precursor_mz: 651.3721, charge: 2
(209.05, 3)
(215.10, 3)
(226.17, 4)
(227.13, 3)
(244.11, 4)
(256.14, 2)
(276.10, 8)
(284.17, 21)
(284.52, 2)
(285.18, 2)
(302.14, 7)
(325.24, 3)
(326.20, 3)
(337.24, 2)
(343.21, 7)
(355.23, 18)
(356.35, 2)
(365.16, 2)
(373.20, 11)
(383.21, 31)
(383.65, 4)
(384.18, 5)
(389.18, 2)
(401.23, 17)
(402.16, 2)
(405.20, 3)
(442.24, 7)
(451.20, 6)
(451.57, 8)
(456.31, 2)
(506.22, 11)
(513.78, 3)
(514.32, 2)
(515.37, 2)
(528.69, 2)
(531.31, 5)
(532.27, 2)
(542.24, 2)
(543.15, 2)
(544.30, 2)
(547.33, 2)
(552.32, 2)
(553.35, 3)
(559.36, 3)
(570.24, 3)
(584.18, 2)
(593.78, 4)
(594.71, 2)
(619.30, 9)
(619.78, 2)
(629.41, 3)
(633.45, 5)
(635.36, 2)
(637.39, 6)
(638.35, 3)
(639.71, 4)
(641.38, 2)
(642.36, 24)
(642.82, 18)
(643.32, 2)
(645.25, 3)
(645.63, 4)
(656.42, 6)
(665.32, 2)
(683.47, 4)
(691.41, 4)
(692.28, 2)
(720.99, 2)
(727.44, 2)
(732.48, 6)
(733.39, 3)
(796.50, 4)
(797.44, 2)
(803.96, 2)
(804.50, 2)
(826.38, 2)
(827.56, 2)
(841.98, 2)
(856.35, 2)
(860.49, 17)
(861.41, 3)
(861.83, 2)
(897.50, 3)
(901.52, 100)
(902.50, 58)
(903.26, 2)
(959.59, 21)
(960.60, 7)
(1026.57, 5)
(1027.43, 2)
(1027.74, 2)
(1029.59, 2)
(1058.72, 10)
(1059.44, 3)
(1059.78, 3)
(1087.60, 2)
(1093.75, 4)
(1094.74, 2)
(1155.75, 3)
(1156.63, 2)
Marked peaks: 226.17 is b2-H2O | 244.11 is b2 | 276.10 is y2 | 325.24 is b3-H2O | 343.21 is b3 | 405.20 is y3 | 442.24 is b4 | 506.22 is y4 | 552.32 is b5-H2O | 553.35 is b5-NH3 | 570.24 is b5 | 619.30 is y5 | 642.36 is prec-H2O++ | 683.47 is b6 | 732.48 is y6 | 733.39 is y6 M+1 | 796.50 is b7 | 797.44 is b7 M+1 | 860.49 is y7 | 861.41 is y7 M+1 | 897.50 is b8 | 959.59 is y8 | 960.60 is y8 M+1 | 1026.57 is b9 | 1027.43 is b9 M+1 | 1058.72 is y9
Matches:
1) DKVVQLLTETR | firm, 99%
Elemental formula: C56H100N16O19 | Monoisotopic mass: 1300.7351 Da | Mass error: -4.2 ppm | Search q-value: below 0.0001 | From protein: Peptidase M16C associated domain-containing protein (AB1Y20_010073, A0AB34K3E1) | Position in protein: 728-738 | Order taken from the database: D1-K2, T10-R11

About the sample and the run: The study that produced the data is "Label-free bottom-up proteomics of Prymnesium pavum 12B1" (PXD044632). Derived from Prymnesium parvum. Experimental condition: strain: 12B1; material: lyophilized cell pellet; extract: tryptic peptides (urea/SDS lysate). Digested with trypsin. How were the spectra acquired? On Orbitrap Fusion, using CID. Expect fragment mass errors of up to 0.5 m/z.